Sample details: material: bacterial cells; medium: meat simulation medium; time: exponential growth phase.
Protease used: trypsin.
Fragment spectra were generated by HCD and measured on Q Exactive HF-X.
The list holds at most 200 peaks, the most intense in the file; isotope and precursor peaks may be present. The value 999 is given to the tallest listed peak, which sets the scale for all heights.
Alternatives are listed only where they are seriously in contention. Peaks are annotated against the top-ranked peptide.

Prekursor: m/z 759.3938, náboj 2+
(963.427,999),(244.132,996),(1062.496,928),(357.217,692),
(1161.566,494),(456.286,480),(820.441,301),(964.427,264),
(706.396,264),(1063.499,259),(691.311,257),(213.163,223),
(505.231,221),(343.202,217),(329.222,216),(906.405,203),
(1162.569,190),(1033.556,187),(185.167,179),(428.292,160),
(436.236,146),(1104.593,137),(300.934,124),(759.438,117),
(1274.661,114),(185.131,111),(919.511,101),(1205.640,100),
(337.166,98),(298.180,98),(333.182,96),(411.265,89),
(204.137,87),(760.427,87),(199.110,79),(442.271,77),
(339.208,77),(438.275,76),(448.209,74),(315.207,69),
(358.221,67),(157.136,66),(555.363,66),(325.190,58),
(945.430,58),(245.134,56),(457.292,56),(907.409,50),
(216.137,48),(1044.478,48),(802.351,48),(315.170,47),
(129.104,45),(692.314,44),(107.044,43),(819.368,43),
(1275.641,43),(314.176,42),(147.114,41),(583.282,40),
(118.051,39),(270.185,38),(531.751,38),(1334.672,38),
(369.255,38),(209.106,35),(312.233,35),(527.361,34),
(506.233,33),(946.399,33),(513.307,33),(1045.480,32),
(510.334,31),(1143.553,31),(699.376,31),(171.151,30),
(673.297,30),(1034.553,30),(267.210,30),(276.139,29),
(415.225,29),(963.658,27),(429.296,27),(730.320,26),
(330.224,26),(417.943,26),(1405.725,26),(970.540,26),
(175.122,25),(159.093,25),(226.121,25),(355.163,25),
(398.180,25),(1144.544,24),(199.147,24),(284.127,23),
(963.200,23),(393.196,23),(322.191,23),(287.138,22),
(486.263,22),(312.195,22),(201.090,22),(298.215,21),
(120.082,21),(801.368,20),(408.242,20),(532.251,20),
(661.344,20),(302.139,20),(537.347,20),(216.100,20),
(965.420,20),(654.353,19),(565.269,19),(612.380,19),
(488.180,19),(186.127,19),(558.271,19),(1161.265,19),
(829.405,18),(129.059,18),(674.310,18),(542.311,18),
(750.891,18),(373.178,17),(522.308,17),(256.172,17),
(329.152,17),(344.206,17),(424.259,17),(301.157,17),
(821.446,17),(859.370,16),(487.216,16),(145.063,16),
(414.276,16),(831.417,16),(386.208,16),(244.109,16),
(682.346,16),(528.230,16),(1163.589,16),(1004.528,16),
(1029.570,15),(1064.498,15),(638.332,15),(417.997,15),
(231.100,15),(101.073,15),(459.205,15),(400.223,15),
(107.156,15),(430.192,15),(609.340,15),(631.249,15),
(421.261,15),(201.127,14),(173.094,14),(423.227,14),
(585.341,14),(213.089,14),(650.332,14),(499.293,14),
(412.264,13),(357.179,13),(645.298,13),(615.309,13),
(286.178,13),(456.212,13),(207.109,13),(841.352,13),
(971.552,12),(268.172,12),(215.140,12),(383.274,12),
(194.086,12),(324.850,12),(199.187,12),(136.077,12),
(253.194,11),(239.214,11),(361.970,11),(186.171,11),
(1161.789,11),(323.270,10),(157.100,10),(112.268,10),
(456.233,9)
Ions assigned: [(101.073, "imm Q"), (129.104, "y1-H2O"), (145.063, "b2"), (147.114, "y1"), (157.100, "int. GV"), (159.093, "imm W"), (171.151, "int. VV-CO"), (185.167, "int. VI-CO"), (186.127, "y2-H2O"), (186.171, "int. VI-CO 13C"), (199.147, "int. VV"), (204.137, "y2"), (213.163, "int. VI"), (216.100, "int. SQ"), (216.137, "a3"), (226.121, "b3-H2O"), (244.109, "int. WG"), (244.132, "b3"), (245.134, "b3 13C"), (270.185, "int. GVI"), (312.233, "int. VIV"), (315.170, "y3-H2O"), (329.222, "a4"), (330.224, "a4 13C"), (333.182, "y3"), (339.208, "b4-H2O"), (343.202, "int. VVGS"), (344.206, "int. VVGS 13C"), (357.217, "b4"), (358.221, "b4 13C"), (369.255, "int. GVIV"), (428.292, "a5"), (429.296, "a5 13C"), (438.275, "b5-H2O"), (448.209, "y4"), (456.286, "b5"), (457.292, "b5 13C"), (459.205, "int. GSQW"), (487.216, "y5-H2O"), (488.180, "int. WGDE"), (505.231, "y5"), (506.233, "y5 13C"), (531.751, "y10++"), (532.251, "y10++ 13C"), (537.347, "b6-H2O"), (612.380, "b7"), (673.297, "y6-H2O"), (691.311, "y6"), (692.314, "y6 13C"), (801.368, "y7-H2O"), (802.351, "y7-NH3"), (819.368, "y7"), (906.405, "y8"), (907.409, "y8 13C"), (946.399, "y9-NH3"), (963.427, "y9"), (964.427, "y9 13C"), (1044.478, "y10-H2O"), (1045.480, "y10-H2O 13C"), (1062.496, "y10"), (1063.499, "y10 13C"), (1064.498, "y10 13C2"), (1143.553, "y11-H2O"), (1161.566, "y11"), (1162.569, "y11 13C"), (1274.661, "y12")]
Sequence: SGVIVVGSQWGDEGK
Probability: 0.99
Next best: none
Elemental formula: C66H104N18O23
Monoisotopic mass: 1516.7522 Da
Error: +13.7 ppm
Share of listed intensity explained: 67%
Bond coverage: 13 of 14
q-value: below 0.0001
Probable co-eluting peptide: IAETANVNPSTVFR/2 at m/z 759.91, with y1 175.122, b2 185.131, b3 314.176, y2 322.191, b4 415.225, y3 421.261, b5 486.263, y4 522.308, y5 609.340, b7 699.376, y6 706.396, y7 820.441, y8 919.511, y9 1033.556, y10 1104.593, y11 1205.640, y13 1405.725